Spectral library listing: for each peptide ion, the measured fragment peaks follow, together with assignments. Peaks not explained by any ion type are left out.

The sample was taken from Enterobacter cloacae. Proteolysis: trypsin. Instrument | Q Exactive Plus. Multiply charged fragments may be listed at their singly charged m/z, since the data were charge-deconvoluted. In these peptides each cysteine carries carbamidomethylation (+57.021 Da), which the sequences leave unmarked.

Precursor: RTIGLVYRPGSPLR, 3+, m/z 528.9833
136.076;0.049 <Imm-Y>
175.119;0.069 <y1+>
522.981;0.014 <parent-H2O+++>
541.348;0.014 <b5+>
626.362;0.068 <y6+>
640.418;0.022 <b6+>
959.587;0.019 <b8+>
1200.692;0.033 <b11+>
1327.791;0.010 <y12+>
1382.831;0.053 <a13+>
1410.825;0.036 <b13+>
1428.838;0.042 <y13+>
1584.936;1.000 <parent+>
Match confidence: very strong

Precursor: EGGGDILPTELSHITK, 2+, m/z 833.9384
129.103;0.092 <y1-H2O+>
147.113;0.035 <y1+>
173.129;0.078 <int(LS-CO)>
201.124;0.081 <int(LS)>
215.139;0.037 <int(IT)>
230.077;0.036 <int(GGD)>
243.135;0.037 <int(EL)>
283.105;0.049 <b4-H2O+>
287.100;0.036 <int(GGGD)>
398.132;0.355 <b5-H2O+>
416.143;0.085 <b5+>
498.308;0.037 <y4+>
501.234;0.084 <a6+>
511.214;0.092 <b6-H2O+>
513.285;0.039 <y9++>
529.226;0.141 <b6+>
585.340;0.036 <y5+>
614.319;0.078 <a7+>
642.316;0.063 <b7+>
665.330;0.069 <int(PTELSH)>
827.468;0.030 <y7+>
928.507;0.038 <y8+>
1007.557;0.045 <y9-H2O+>
1025.566;1.000 <y9+>
1138.654;0.285 <y10+>
1251.736;0.030 <y11+>
Match confidence: very strong